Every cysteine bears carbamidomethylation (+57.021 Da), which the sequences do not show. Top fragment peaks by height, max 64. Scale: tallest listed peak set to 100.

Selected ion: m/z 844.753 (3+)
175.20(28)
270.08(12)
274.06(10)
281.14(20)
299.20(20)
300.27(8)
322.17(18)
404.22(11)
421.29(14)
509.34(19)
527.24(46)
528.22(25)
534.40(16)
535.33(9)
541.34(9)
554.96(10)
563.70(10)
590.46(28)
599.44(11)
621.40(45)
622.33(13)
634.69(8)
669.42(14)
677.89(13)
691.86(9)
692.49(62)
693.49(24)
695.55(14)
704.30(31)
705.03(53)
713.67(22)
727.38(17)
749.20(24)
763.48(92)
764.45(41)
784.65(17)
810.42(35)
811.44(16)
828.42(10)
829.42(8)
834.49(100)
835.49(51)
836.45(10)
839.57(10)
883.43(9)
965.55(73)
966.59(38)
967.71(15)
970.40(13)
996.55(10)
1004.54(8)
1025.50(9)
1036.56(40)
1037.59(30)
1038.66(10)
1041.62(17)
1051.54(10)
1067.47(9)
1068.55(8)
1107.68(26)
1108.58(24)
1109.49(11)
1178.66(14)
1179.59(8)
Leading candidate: IDPSNPGSDLAGETAAAMAAASIVFR
Confidence: high, 99%
Intensity explained: 68% | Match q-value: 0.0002 | Neutral mass: 2531.237 Da
Explained peaks:
175.20(28) [y1]
270.08(12) [n/a]
274.06(10) [n/a]
281.14(20) [n/a]
299.20(20) [n/a]
300.27(8) [n/a]
322.17(18) [y2]
404.22(11) [y3-NH3]
421.29(14) [y3]
509.34(19) [b5-H2O]
527.24(46) [b5]
528.22(25) [n/a]
534.40(16) [y4]
535.33(9) [n/a]
541.34(9) [n/a]
554.96(10) [n/a]
563.70(10) [n/a]
590.46(28) [n/a]
599.44(11) [n/a]
621.40(45) [y5]
622.33(13) [y5 isotope]
634.69(8) [n/a]
669.42(14) [n/a]
677.89(13) [b14++]
691.86(9) [n/a]
692.49(62) [y6]
693.49(24) [y6 isotope]
695.55(14) [n/a]
704.30(31) [b15-H2O++]
705.03(53) [y14++]
713.67(22) [b15++]
727.38(17) [n/a]
749.20(24) [b16++]
763.48(92) [y7]
764.45(41) [y7 isotope]
784.65(17) [b17++]
810.42(35) [n/a]
811.44(16) [n/a]
828.42(10) [n/a]
829.42(8) [n/a]
834.49(100) [y8]
835.49(51) [y8 isotope]
836.45(10) [n/a]
839.57(10) [n/a]
883.43(9) [b9]
965.55(73) [y9]
966.59(38) [y9 isotope]
967.71(15) [n/a]
970.40(13) [n/a]
996.55(10) [b10]
1004.54(8) [n/a]
1025.50(9) [n/a]
1036.56(40) [y10]
1037.59(30) [y10 isotope]
1038.66(10) [n/a]
1041.62(17) [n/a]
1051.54(10) [n/a]
1067.47(9) [b11]
1068.55(8) [n/a]
1107.68(26) [y11]
1108.58(24) [n/a]
1109.49(11) [n/a]
1178.66(14) [y12]
1179.59(8) [n/a]

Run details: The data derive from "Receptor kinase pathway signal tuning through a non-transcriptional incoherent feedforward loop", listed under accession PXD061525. Organism of origin: Arabidopsis thaliana. Conditions of this sample: treatment: mock; material: seedlings; time: 2 h treatment; extract: anti-GFP immunoprecipitate, MAKR5 gel band 60-100 kDa. The protein sample was treated with trypsin for digestion. Instrument for these spectra: Orbitrap Fusion. Fragment m/z values are accurate only to about 0.5.